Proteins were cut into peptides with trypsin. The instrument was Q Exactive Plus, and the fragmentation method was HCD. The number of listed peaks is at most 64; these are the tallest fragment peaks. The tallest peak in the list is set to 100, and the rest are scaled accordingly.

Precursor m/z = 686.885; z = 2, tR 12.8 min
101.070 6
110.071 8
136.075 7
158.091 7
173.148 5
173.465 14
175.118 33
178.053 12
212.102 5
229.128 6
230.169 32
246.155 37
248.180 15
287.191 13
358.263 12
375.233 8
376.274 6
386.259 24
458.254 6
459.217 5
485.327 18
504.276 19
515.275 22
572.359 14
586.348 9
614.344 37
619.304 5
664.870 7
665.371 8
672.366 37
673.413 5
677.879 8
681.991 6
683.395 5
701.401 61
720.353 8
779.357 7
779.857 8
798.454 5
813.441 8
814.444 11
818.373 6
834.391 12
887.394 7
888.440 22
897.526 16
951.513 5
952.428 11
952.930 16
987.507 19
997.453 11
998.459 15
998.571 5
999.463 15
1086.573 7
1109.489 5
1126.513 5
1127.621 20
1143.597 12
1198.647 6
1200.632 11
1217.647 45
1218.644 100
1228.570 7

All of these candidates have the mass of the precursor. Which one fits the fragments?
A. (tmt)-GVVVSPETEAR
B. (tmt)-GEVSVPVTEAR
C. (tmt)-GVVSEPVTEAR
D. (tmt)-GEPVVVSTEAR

Candidate C.

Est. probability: 99%
Fragment matches:
- 158.091: y1-NH3
- 175.118: y1
- 229.128: y2-NH3
- 230.169: tag ion
- 246.155: y2
- 287.191: b1
- 358.263: a2
- 386.259: b2
- 459.217: y4-NH3
- 485.327: b3
- 572.359: b4
- 672.366: y6
- 677.879: prec-H2O++
- 683.395: b5-H2O
- 701.401: b5
- 798.454: b6
- 888.440: y8
- 897.526: b7
- 987.507: y9
- 998.571: b8
- 1086.573: y10
- 1127.621: b9
- 1198.647: b10